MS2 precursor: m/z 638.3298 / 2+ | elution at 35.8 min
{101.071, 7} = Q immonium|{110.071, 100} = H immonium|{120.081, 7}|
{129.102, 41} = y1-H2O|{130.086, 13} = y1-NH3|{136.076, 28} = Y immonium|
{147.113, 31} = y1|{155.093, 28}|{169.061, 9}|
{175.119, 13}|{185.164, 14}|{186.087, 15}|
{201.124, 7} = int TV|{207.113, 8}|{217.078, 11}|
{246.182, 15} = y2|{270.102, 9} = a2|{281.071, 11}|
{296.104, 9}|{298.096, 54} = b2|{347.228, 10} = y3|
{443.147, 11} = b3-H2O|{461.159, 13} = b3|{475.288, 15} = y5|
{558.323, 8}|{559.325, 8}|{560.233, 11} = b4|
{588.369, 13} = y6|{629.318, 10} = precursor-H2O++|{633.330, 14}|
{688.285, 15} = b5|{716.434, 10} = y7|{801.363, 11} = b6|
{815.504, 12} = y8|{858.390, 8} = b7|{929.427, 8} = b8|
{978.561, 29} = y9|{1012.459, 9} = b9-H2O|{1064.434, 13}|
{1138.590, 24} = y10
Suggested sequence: HC[+57.0215]YVQLGATVK
P(correct): 99%
Runners-up: nothing close
Mods: carbamidomethylation on C2
Calculated monoisotopic mass: 1274.6441 Da
Precursor mass error: +0.7 ppm
Intensity explained: 76%
Bond coverage: 10 of 10
Taxon: Mus musculus
Neutral mass: 1274.645 Da

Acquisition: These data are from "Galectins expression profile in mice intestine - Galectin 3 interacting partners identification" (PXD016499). Sample organism: Mus musculus. Jejunum enterocyte lysates (Triton X-100/NP40); lactose-agarose pull-down with on-bead trypsin/LysC digestion, or Gal3-His Ni-NTA pull-down, SDS-PAGE band, in-gel digestion, StageTip desalting; nanoLC-MS/MS on Q Exactive HF-X or Orbitrap Fusion. Conditions of this sample: strain: C57BL/6; material: jejunum enterocytes. Digestion enzyme: trypsin. For these spectra the fragmentation method was HCD.